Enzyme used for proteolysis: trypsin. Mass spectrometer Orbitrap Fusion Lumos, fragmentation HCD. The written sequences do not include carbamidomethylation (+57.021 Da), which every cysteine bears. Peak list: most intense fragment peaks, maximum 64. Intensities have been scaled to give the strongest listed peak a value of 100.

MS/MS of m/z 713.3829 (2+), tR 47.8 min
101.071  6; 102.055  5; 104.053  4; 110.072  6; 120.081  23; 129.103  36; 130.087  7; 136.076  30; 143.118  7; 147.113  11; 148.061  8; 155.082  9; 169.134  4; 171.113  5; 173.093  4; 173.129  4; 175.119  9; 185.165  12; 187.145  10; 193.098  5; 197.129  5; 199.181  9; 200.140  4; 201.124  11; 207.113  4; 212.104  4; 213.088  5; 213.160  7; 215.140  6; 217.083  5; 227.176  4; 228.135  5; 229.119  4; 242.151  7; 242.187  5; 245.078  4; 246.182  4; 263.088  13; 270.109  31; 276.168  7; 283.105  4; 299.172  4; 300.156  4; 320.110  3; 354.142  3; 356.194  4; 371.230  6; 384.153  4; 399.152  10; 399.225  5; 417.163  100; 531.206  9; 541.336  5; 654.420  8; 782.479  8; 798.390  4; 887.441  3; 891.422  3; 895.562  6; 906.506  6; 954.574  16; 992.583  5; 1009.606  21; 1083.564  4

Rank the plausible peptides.
LKELGLQLNPGDE
Match probability: 99%

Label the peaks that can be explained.
101.071  imm. Q
102.055  imm. E
148.061  y1
242.187  b2
245.078  y2-H2O
263.088  y2
270.109  int PGD
299.172  int GLQ
300.156  int ELG
320.110  y3
356.194  int QLN
371.230  b3
384.153  int NPGD
399.152  y4-H2O
417.163  y4
531.206  y5
541.336  b5
654.420  b6
782.479  b7
895.562  b8
992.583  b9-NH3
1009.606  b9

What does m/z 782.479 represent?
The peak at m/z 782.479 is b7: the first 7 residues (LKELGLQ), charge 1+.

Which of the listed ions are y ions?
y1, y2, y3, y4 and y5.

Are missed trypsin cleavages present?
1 left uncut: after K2.